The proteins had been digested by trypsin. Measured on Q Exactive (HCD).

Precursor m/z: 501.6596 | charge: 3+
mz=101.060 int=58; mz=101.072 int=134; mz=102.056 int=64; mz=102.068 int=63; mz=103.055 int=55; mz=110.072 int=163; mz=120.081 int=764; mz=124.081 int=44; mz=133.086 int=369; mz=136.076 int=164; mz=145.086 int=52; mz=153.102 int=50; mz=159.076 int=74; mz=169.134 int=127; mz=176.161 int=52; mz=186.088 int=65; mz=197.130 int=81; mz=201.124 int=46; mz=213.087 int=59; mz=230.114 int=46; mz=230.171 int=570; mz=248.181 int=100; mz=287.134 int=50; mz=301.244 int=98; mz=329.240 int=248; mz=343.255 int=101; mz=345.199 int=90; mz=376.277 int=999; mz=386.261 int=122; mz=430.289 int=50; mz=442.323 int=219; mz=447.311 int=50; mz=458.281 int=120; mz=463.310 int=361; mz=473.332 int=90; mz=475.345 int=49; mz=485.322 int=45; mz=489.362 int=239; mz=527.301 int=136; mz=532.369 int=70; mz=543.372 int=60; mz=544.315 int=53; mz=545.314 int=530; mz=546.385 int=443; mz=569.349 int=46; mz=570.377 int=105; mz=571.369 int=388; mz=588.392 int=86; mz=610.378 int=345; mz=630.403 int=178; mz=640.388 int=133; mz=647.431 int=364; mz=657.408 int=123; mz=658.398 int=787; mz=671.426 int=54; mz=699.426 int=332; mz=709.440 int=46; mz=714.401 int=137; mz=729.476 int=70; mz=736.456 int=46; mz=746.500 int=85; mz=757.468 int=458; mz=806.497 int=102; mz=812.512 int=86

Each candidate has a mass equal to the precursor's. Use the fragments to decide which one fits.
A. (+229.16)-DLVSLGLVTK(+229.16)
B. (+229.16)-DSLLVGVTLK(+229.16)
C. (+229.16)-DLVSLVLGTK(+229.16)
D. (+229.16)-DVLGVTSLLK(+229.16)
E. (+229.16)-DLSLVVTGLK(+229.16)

(+229.16)-DLSLVVTGLK(+229.16), candidate E. Compare the matched b and y ions: 6 for A, 7 for B, 7 for C, 3 for D and 10 for E.

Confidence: near certain
Assigned peaks: 376.277 [y1], 658.398 [b4], 230.171 [cleaved tag], 545.314 [b3], 757.468 [b5], 546.385 [y3], 647.431 [y4], 489.362 [y2], 630.403 [y4-NH3], 527.301 [b3-H2O], 640.388 [b4-H2O], 458.281 [b2], 345.199 [b1], 746.500 [y5], 159.076 [int. TG], 729.476 [y5-NH3], 430.289 [a2], 201.124 [int. LS]